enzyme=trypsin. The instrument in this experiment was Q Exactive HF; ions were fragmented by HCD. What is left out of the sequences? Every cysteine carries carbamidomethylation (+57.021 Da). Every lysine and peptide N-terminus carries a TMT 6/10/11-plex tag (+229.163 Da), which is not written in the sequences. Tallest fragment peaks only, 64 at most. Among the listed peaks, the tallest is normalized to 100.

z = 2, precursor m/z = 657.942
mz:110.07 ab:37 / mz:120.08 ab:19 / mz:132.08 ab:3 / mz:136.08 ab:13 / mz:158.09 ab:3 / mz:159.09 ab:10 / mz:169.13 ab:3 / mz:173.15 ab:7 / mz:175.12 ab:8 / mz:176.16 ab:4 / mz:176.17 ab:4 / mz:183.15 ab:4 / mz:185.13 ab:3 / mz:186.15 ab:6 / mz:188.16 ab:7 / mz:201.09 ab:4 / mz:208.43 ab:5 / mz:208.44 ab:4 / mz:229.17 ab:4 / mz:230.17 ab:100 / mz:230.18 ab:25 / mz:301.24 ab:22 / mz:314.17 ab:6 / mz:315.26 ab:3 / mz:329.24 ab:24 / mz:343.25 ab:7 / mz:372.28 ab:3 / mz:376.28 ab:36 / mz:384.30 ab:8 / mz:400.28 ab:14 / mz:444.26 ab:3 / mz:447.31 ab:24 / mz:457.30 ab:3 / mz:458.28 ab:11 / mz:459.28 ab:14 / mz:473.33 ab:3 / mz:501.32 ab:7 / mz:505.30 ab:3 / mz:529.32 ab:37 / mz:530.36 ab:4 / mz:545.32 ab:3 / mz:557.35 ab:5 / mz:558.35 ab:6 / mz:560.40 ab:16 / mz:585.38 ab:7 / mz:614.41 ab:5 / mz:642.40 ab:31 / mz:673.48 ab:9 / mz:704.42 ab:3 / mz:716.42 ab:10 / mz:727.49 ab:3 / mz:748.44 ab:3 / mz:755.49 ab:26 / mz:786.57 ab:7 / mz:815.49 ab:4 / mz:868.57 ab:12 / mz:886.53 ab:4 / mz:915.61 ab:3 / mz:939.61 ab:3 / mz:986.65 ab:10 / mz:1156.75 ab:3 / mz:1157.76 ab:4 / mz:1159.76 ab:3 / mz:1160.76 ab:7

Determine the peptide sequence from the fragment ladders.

Neutral mass 1313.869 Da (precursor m/z 657.942, 2+).

We read the y series from the C-terminus, starting from water plus a proton (19.018):
y1 376.28: +357.26 = K(+229.16)
y2 447.31: +71.03 = A
y3 560.40: +113.09 = L/I
y4 673.48: +113.08 = L/I
y5 786.57: +113.09 = L/I
y6 915.61: +129.04 = E
y7 986.65: +71.04 = A
From the last y ion to the intact peptide (MH+): 328.23 = V with the terminal +229.16

Take a proton (1.007) as the start and read the b series from the N-terminus:
b1 329.24: +328.23 = V with the terminal +229.16
b2 400.28: +71.04 = A
b3 529.32: +129.04 = E
b4 642.40: +113.08 = L/I
b5 755.49: +113.09 = L/I
b6 868.57: +113.08 = L/I
b7 939.61: +71.04 = A
MH+ - H2O - last b ion: 357.26 = K(+229.16)

The peptide VAELLLAK is the match, with a theoretical mass of 1313.869 Da. Caveat: nothing in these steps tells L from I.

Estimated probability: 99%
Fragment assignments:
int(LA) 185.13
int(AE) 201.09
cleaved tag 230.17
a1 301.24
int(AEL) 314.17
b1 329.24
a2 372.28
y1 376.28
b2 400.28
y2 447.31
a3 501.32
b3 529.32
y3 560.40
a4 614.41
b4 642.40
y4 673.48
a5 727.49
b5 755.49
y5 786.57
b6 868.57
y6 915.61
b7 939.61
y7 986.65